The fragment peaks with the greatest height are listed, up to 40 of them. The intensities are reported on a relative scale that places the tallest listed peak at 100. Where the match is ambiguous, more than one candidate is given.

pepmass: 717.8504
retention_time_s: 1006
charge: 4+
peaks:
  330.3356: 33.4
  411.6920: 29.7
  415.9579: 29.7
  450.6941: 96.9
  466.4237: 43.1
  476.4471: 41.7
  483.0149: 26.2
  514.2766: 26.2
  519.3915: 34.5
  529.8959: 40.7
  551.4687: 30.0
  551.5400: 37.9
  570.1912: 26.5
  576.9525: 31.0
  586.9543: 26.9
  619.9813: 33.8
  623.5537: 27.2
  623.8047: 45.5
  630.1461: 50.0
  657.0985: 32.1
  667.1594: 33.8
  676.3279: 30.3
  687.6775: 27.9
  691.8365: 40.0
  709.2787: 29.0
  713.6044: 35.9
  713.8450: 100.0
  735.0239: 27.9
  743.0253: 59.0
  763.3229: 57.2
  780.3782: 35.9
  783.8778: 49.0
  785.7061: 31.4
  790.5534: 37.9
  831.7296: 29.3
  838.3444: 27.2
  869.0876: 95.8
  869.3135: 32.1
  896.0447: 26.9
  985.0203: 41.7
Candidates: {"TYLHQQMRQTTELQPLHGEESRAD": 0.60}
Neutral mass: 2867.372 Da
Fragment assignments: 450.6941 (y8++), 586.9543 (b14+++), 623.5537 (y21++++), 623.8047 (y21++++ 13C), 676.3279 (y12++), 713.6044 (prec-NH3++++), 763.3229 (y7+), 985.0203 (b16++)

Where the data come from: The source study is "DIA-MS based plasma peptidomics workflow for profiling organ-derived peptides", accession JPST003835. Sample organism: Mus musculus. Experimental condition: material: plasma; extract: endogenous peptide extract. A protease was not used on the sample before the peptides were measured. Instrument: timsTOF HT.